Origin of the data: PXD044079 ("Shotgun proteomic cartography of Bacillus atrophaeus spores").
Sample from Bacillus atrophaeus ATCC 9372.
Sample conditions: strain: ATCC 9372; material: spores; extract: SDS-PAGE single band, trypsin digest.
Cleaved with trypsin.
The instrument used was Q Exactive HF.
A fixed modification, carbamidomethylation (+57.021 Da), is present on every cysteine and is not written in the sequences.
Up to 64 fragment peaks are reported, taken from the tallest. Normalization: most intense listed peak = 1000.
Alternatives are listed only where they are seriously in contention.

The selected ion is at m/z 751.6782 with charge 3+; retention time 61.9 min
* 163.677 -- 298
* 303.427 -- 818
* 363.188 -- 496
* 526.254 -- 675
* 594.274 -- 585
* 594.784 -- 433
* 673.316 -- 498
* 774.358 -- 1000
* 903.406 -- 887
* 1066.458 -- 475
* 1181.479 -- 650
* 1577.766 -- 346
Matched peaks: 363.188 (y3 +SEK); 526.254 (y4 +Y); 673.316 (y5 +F); 774.358 (y6 +T); 903.406 (y7 +E); 1066.458 (y8 +Y); 1181.479 (y9 +D); 594.274 (b10^2)
Candidates, best first: {"KNKNELTDEDYETFYSEK": 0.90}
Elemental formula: C98H145N23O38 | Precursor error: +0.3 ppm | Matched intensity: 74% | Taxon: Bacillus atrophaeus | Neutral mass: 2252.013 Da | Order not shown by the fragments: K1-E9, S16-K18